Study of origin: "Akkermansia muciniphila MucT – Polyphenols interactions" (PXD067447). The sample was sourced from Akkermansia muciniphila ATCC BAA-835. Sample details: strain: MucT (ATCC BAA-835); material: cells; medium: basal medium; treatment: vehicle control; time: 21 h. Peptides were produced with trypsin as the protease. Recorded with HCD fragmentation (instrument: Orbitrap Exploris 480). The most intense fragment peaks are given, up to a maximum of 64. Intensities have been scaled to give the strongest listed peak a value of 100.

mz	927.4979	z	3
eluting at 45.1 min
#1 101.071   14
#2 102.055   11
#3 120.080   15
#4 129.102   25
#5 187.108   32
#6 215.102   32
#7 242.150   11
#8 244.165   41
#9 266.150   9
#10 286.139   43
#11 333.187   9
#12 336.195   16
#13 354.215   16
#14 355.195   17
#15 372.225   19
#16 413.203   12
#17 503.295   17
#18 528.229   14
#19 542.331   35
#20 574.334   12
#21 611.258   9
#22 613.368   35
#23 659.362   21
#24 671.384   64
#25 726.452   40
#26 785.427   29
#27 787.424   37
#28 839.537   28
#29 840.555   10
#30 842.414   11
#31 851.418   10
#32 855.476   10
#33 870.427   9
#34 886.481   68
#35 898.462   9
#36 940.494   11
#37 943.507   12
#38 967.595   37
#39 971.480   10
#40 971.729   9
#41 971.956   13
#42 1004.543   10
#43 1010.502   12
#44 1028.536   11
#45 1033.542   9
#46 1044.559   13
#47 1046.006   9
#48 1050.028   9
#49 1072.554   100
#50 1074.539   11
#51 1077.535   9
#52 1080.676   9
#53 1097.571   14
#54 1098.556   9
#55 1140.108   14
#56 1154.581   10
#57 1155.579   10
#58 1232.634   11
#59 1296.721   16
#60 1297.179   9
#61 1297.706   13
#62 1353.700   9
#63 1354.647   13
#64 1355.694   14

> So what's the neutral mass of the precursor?
The expression (m/z − 1.00728) × 3 evaluates to 2779.472 Da.

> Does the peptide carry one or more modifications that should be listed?
Negative.

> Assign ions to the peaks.
  244.165 y2
  372.225 y3
  542.331 y5
  613.368 y6
  726.452 y7
  839.537 y8
  967.595 y9
  1080.676 y10
  659.362 b5
  787.424 b6
  886.481 b7
  943.507 b8
  1072.554 b9
  1355.694 b12
  971.480 b17++
  129.102 y1-H2O
  354.215 y3-H2O
  355.195 y3-NH3
  898.462 b16-H2O++
  1044.559 a9
  187.108 internal SV
  242.150 internal IQ
  413.203 internal EPSV
  528.229 internal PSVED
  101.071 immonium Q
  102.055 immonium E
  120.080 immonium F

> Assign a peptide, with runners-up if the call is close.
RFQQVQVGEPSVEDTIQILAGIQPK, probable
Probably mixed in: DVALGPEQFVLHRVPGLFSVDGQENLTNPAGLTGR (4+, m/z 926.74): b2 215.102, b3 286.139, y3 333.187, y5 503.295, y6 574.334, y7 671.384, y8 785.427